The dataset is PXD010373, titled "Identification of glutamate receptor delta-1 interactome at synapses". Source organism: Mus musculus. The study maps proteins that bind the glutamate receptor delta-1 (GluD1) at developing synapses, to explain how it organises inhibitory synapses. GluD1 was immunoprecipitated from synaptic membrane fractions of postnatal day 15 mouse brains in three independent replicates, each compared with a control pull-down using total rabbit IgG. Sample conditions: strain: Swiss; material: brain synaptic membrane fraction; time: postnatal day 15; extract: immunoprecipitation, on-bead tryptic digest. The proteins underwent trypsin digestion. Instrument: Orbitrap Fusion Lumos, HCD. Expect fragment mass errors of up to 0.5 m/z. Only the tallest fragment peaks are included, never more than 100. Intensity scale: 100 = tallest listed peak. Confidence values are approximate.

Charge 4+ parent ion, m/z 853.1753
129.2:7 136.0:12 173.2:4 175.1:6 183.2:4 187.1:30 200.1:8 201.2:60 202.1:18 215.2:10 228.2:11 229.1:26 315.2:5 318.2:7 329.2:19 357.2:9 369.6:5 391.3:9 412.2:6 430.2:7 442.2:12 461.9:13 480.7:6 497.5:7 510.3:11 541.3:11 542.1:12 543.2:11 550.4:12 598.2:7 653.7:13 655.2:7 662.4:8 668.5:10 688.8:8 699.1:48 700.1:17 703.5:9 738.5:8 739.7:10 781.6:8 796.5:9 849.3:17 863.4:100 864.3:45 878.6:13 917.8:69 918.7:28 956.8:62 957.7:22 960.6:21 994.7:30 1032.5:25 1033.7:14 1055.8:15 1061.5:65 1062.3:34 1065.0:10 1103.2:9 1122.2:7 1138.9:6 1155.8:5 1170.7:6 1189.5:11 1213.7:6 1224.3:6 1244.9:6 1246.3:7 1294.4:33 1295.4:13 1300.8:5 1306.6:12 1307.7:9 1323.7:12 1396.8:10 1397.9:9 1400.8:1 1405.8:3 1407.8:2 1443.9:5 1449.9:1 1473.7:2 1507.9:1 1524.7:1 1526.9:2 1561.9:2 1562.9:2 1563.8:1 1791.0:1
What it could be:
- DISNLEENDETRFILSKVPSEAPSPMPTHR [99%]
Mods: none | Error: +3.0 ppm | From protein: Sodium-dependent neutral amino acid transporter SLC6A17 (Slc6a17, Q8BJI1) | Location: 663-692 | Species: Mus musculus | Neutral mass: 3408.672 Da | Residues the ladder does not order: D1-I2, E6-L15, S16-K17, P19-E21, P23-S24, P25-M26, P27-H29
Ion assignments: y1 (175.1); a2 (201.2); b2 (229.1); y6^2+ (369.6); b4-18 (412.2); b4 (430.2); y8^2+ (461.9); y9^2+ (497.5); y4 (510.3); y15^3+ (541.3); b6-17 (655.2); y13^2+ (703.5); y6 (738.5); y25^3+ (956.8); y27^3+ (1032.5); y28^3+ (1061.5); b22^2+ (1244.9); y12 (1306.6); y12 isotope (1307.7); y13 (1405.8)